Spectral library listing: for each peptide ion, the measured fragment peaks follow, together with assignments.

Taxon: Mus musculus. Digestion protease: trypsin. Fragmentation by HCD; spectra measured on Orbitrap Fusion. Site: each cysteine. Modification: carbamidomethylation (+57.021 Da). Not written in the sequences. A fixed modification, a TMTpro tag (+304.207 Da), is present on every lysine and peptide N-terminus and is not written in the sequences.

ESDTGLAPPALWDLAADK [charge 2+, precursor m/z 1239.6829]
138.055 127
149.534 84
149.543 104
149.552 212
149.562 443
149.573 269
149.583 192
149.591 84
149.601 66
149.610 58
168.066 68
173.502 116
186.077 58
204.087 109
230.171 123
233.182 74
266.151 79 int APP
286.140 111
305.216 136 cleaved tag
366.713 55
403.788 56
404.285 179
433.209 154
434.258 167 b1
451.322 392 y1
521.291 59 b2
566.350 130 y2
621.357 58
631.412 87
636.320 275 b3
637.387 169 y3
676.434 109
680.343 200 int PPALWD
708.424 175 y4
730.405 57
747.470 57
750.925 200 y11^2
758.508 94
776.076 68
776.385 68 b5-H2O
779.487 57
794.388 313 b5
821.508 195 y5
864.466 83
879.480 147 a6
907.472 579 b6
908.526 156
934.499 65
936.533 99 y6
950.516 91 a7
958.010 64
973.517 63
978.509 999 b7
1050.526 113
1051.513 60
1117.054 62
1122.617 153 y7
1150.654 138
1212.585 68
1306.724 66
1403.779 109 y10
1500.840 354 y11
1584.132 68
1840.777 73
Probability: 90%

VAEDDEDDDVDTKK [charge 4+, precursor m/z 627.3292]
102.055 197 imm. E
110.071 96
173.493 159
173.503 409
185.056 90
187.108 111
203.066 93 int DD-CO
217.082 98 int DT
227.067 100 int ED-H2O
230.171 123
231.061 186 int DD
232.177 66
245.077 226 int ED
305.215 356 cleaved tag
323.226 61
342.093 139 int EDD-H2O
346.089 112 int DDD
360.105 124 int EDD
376.289 130 a1
388.290 259
404.284 799 b1
420.244 124
442.316 256 y2^2
451.321 730 y1
457.120 52
475.322 659 b2
492.840 482 y3^2
541.348 116 y4-H2O^2
550.354 999 y4^2
576.368 64 a3
599.888 254 y5^2
604.365 488 b3
657.403 181 y6^2
695.008 49
714.917 122 y7^2
715.417 161 y7^2+i
719.392 335 b4
723.485 66
763.426 89 y8-H2O^2
772.430 96 y8^2
772.929 109 y8^2+i
785.424 54
816.406 58 b5-H2O
823.536 57
829.548 57
834.419 575 b5
834.517 49
935.471 69 a6
938.568 90
939.561 115
942.580 57
944.579 99
963.461 220 b6
1078.491 78 b7
1093.640 75
1097.656 71
1099.661 82
1193.506 57 b8
1290.549 70
1308.539 182 b9
1388.356 49
1601.019 54
1624.010 55
1854.187 53
Probability: 99%

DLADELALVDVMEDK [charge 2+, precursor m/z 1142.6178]
109.724 21
123.562 29
125.333 24
140.658 31
160.131 32
173.499 999
204.086 55
228.193 41
230.170 78
233.180 44
305.216 94 cleaved tag
322.241 53
385.580 38
388.287 42
420.245 272 b1
451.322 245 y1
476.428 42
476.480 76
476.522 65
476.560 57
516.782 48
533.328 98 b2
566.347 92 y2
604.366 70 b3
695.393 108 y3
719.392 277 b4
826.432 99 y4
848.435 282 b5
925.502 137 y5
961.520 217 b6
1032.558 310 b7
1040.531 186 y6
1139.599 97 y7
1145.640 133 b8
1181.006 42
1245.713 52
1252.679 43 y8
1324.722 66
1359.735 88 b10
1848.831 44
1955.710 45
Probability: 99%